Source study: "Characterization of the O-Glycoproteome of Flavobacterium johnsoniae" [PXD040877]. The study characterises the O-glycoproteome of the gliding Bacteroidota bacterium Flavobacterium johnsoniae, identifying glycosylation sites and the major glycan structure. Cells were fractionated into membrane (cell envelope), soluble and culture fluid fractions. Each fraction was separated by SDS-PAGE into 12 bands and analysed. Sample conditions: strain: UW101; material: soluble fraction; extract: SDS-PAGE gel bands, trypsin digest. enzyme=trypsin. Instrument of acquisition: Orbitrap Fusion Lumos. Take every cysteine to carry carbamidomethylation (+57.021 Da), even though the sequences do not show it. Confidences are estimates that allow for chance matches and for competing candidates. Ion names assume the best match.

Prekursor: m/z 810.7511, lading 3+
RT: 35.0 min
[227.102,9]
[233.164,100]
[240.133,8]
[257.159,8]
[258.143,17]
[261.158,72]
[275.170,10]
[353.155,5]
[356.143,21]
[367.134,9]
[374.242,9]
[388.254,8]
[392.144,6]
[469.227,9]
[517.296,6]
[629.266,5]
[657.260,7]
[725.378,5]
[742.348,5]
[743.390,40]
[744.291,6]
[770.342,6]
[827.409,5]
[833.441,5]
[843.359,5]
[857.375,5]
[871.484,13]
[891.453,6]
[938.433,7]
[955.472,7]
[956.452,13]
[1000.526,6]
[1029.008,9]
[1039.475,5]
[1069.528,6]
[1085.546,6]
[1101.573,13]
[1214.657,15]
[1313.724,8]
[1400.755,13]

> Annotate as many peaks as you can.
275.170 y2, 388.254 y3, 517.296 y4, 743.390 y6, 871.484 y7, 1000.526 y8, 1101.573 y9, 1214.657 y10, 1313.724 y11, 1400.755 y12, 833.441 y15(2+), 955.472 y17(2+), 1029.008 y18(2+), 1085.546 y19(2+), 261.158 b2, 374.242 b3, 257.159 y2-H2O, 258.143 y2-NH3, 725.378 y6-H2O, 233.164 a2, 227.102 int PE, 353.155 int AGHS, 356.143 int PEE, 392.144 int FED, 469.227 int PEEI

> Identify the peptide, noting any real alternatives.
IFLFEDAGHSVLTEKPEEIQK (confidence 99%)

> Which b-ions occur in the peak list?
b2 and b3.